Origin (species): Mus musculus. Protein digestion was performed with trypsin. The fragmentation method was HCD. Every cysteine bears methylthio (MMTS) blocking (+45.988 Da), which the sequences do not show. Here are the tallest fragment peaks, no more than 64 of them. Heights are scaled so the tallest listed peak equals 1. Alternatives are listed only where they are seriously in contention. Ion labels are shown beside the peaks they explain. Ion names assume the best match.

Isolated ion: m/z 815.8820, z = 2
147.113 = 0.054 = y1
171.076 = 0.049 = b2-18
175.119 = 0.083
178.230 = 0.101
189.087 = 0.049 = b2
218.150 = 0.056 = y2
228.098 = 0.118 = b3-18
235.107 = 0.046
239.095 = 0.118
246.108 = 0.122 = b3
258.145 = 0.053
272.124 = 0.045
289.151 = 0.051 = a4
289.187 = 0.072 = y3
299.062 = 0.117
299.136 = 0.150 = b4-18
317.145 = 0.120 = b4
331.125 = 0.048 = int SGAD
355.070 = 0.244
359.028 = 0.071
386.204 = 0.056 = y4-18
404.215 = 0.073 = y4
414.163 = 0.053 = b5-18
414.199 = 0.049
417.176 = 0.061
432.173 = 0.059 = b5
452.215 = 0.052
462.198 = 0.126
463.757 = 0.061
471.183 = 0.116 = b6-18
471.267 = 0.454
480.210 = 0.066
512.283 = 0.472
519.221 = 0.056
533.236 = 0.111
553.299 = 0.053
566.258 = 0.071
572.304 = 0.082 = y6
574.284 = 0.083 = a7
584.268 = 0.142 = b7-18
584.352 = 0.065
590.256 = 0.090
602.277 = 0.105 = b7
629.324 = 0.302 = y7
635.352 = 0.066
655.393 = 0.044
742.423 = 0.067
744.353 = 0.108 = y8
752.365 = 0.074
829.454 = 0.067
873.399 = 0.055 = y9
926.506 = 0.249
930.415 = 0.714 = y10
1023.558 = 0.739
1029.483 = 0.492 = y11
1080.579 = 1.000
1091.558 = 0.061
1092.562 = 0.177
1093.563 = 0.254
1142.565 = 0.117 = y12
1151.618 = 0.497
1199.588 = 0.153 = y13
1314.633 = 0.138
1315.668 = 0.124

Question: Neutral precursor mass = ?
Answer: Mass (neutral) 1629.749 Da, computed as (m/z − 1.00728) × 2.

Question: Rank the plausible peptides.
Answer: TSGADGLVGEDGPADAAK
Probability correct: 0.99
Another precursor seems to contribute: ASGTYAGPPSSALPAQR [z=2] - 175.119 = y1; 471.267 = y4; 480.210 = b5; 584.352 = y5; 655.393 = y6; 742.423 = y7; 829.454 = y8; 926.506 = y9; 1023.558 = y10; 1080.579 = y11; 1151.618 = y12